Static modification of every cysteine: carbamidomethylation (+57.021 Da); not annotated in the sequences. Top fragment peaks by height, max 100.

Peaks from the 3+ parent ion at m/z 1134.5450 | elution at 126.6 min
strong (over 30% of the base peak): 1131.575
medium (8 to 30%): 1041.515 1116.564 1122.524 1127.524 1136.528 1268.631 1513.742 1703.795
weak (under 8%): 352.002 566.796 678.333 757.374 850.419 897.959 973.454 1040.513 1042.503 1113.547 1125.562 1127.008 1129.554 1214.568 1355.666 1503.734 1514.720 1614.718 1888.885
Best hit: AVENGADRIDTAISSMAWGTSHPGTESMVAALR
Match probability: 0.60
Alternatives: none close
Observed mass: 3400.613 Da
Peak annotations:
- y11, 1131.575
- y12, 1268.631
- y13, 1355.666
- y13++, 678.333
- y15, 1513.742
- y15++, 757.374
- y16++, 850.419
- b10, 1041.515
- b18, 1888.885
- b19++, 973.454
- b16-NH3, 1614.718
- b22-H2O++, 1127.008
- b22-NH3++, 1127.524

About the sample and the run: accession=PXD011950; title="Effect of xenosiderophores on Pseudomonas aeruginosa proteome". Origin (species): Pseudomonas aeruginosa PAO1. Experimental condition: strain: PAO1; material: cell lysate; medium: iron-starvation medium. Proteins were cut into peptides with trypsin. Acquired on Q Exactive.